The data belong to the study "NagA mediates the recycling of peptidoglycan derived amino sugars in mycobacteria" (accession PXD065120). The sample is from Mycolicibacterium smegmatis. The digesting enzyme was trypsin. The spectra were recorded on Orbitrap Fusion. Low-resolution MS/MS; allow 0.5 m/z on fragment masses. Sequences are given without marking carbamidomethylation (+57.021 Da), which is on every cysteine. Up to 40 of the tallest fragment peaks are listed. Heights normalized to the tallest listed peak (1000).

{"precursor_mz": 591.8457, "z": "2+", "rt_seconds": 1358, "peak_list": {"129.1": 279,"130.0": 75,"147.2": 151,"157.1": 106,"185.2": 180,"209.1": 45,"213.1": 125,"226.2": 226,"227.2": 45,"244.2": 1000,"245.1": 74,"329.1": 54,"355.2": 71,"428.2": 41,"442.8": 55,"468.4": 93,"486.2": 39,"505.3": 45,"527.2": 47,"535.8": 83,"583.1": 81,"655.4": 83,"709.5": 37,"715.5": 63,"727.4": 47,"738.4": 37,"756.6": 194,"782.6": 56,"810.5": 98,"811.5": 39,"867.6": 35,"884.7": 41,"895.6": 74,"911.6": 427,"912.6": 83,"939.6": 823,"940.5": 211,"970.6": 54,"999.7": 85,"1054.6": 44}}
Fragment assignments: 147.2 = y1 | 244.2 = y2 | 715.5 = y7 | 970.6 = y9 | 213.1 = b2 | 468.4 = b4 | 709.5 = b7 | 810.5 = b8 | 939.6 = b9 | 129.1 = y1-H2O | 226.2 = y2-H2O | 355.2 = y3-H2O | 185.2 = a2 | 782.6 = a8 | 911.6 = a9 | 583.1 = precursor-H2O^2+ | 811.5 = b8 isotope | 940.5 = b9 isotope
Peptide matches:
* IVVRPSGTEPK - almost certain
Precursor error: +0.0 ppm; Backbone bonds with an ion: 6 of 10; Source protein: Phosphoglucomutase/phosphomannomutase (MSMEG_1695, A0QT33); Organism: Mycolicibacterium smegmatis; Measured neutral mass: 1181.677 Da; Order not fixed by the main ion series: I1-V2, V3-R4, P5-G7